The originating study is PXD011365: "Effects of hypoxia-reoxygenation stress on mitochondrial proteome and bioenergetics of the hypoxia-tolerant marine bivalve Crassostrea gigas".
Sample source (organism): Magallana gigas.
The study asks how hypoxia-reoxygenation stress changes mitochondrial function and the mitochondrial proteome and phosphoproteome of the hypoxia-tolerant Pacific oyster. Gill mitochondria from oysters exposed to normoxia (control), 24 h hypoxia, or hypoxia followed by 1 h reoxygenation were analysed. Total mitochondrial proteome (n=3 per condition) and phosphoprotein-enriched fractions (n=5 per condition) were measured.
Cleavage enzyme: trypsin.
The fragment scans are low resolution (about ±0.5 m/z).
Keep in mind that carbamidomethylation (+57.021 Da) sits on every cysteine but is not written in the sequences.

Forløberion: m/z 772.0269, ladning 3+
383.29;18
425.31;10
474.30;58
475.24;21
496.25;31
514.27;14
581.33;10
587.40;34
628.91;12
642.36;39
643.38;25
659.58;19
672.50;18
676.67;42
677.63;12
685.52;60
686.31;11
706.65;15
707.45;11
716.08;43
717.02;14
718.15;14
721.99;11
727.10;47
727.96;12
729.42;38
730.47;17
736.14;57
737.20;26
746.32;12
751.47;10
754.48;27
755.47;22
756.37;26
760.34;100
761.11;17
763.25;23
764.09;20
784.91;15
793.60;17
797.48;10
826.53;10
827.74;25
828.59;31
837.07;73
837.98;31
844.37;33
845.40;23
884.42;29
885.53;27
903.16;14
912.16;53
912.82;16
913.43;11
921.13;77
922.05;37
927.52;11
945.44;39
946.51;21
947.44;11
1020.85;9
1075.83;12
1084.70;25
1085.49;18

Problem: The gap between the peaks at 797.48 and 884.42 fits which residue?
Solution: The spacing of 86.94 matches serine (S), whose residue mass is 87.03.

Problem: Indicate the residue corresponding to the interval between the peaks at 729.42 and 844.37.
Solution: The spacing comes out at 114.95. That corresponds to aspartate (D), residue mass 115.03.

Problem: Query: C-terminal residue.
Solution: Lysine, i.e. K.

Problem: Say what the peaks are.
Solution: y4 474.30, y6 +PA 642.36, y7 +S 729.42, y8 +D 844.37, y9 +T 945.44, y11^2 +DL 587.40, y13^2 +PC 716.08, b6 581.33, b8 +TD 797.48, b9 +S 884.42, b12^2 +PCD 628.91, b13^2 +L 685.52, b14^2 +T 736.14, b15^2 +D 793.60, b16^2 +S 837.07, b18^2 +PA 921.13, b21^2 +PTE 1084.70, y4 13C 475.24, y7 13C 730.47, y8 13C 845.40

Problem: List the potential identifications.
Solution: HTLAGTTDSPCDLTDSPAPTEK
Match confidence: very likely, 90%
Could also be: nothing close

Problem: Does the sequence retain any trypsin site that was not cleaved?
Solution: No missed sites.

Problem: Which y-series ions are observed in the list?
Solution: y4, y6, y7, y8, y9, y11 and y13.

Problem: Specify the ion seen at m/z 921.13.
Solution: m/z 921.13 corresponds to b18^2, i.e. the first 18 residues (HTLAGTTDSPCDLTDSPA), charge 2+.

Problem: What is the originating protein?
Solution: Glycerol-3-phosphate dehydrogenase (A0A8W8L148), residues 345 to 366; the same sequence is also encoded elsewhere (other genes: 1).